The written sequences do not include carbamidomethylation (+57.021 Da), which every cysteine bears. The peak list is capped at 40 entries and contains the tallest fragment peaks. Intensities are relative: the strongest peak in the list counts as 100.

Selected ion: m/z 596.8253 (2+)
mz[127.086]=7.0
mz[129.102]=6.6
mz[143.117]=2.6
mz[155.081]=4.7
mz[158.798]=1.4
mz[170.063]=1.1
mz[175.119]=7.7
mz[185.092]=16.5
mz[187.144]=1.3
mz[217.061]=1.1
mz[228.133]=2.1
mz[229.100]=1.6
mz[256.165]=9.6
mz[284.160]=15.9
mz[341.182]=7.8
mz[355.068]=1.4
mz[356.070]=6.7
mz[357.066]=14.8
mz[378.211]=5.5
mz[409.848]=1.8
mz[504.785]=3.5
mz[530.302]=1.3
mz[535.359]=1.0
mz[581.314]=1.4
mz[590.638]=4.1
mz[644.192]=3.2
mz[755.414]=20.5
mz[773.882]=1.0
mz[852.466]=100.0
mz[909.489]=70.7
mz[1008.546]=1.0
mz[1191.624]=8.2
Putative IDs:
1. [+42.0106]-AAVGPPQQQVR (prob. 0.99)
Molecular formula: C51H85N17O16; Theoretical neutral mass: 1191.6360 Da; Cleavages seen: 6 of 10; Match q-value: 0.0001; From protein: E3 ubiquitin-protein ligase RNF139 (RNF139, Q8WU17); Species: Homo sapiens; Measured neutral mass: 1191.636 Da; Residues whose order the peaks leave open: A1-A2, P6-Q7, Q8-V10
Fragment matches:
y1: 175.119
y4: 530.302
y6: 755.414
y6^2: 378.211
y7: 852.466
y8: 909.489
y9^2: 504.785
b2: 185.092
b3: 284.160
b4: 341.182
a3: 256.165
int GP-CO: 127.086
int GP: 155.081
int QV: 228.133

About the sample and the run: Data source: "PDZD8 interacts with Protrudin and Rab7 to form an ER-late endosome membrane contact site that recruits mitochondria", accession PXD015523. The sample comes from Homo sapiens. Sample conditions: strain: HCT116; material: cells; treatment: DSP crosslinking; extract: immunoprecipitation, on-bead tryptic digest. Cleaved with trypsin. Source instrument: Q Exactive Plus. The software merged each recognised isotope cluster into one peak at charge 1.